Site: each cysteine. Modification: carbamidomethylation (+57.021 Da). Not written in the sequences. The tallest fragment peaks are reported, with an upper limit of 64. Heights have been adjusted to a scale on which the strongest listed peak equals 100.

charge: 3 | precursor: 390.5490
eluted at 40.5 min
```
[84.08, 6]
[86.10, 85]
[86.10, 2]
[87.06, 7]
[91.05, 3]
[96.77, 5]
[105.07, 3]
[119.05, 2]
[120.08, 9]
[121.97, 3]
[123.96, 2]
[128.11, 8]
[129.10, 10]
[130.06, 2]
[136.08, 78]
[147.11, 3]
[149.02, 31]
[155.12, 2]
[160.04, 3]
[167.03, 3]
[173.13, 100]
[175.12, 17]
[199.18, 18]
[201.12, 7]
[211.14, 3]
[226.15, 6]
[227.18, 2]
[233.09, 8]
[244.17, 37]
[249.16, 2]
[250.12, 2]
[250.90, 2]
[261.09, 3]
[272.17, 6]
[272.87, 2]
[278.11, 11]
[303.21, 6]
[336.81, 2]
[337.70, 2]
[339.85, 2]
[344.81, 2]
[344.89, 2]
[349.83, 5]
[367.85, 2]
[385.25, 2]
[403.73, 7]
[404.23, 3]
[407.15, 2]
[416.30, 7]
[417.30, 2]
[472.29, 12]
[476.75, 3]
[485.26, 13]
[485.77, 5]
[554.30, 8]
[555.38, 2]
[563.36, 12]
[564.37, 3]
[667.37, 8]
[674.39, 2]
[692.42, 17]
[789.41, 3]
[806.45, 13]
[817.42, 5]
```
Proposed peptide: SIYNEFLKR [99%]
Mods: none
Molecular formula: C54H84N14O15
Error: +0.9 ppm
Precursor neutral mass: 1168.625 Da
Stretches of unproven order: S1-I2
Ions assigned:
- imm(K-NH3), 84.08
- imm(L/I), 86.10
- imm(N), 87.06
- imm(F), 120.08
- imm(Y), 136.08
- a2, 173.13
- y1, 175.12
- b2, 201.12
- internal-YN-CO, 250.12
- internal-YN, 278.11
- y2, 303.21
- y5-H2O++, 337.70
- y6++, 403.73
- internal-YNE, 407.15
- y3, 416.30
- y7-NH3++, 476.75
- y7++, 485.26
- y4, 563.36
- y5-H2O, 674.39
- y5, 692.42
- y6-NH3, 789.41
- y6, 806.45

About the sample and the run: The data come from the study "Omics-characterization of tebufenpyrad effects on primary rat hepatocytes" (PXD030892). Taxonomy: Rattus norvegicus. Recorded for this sample: treatment: vehicle (DMSO); dose: 0 µM (1% DMSO); time: 24 h. Protease used: trypsin. Instrument: Q Exactive.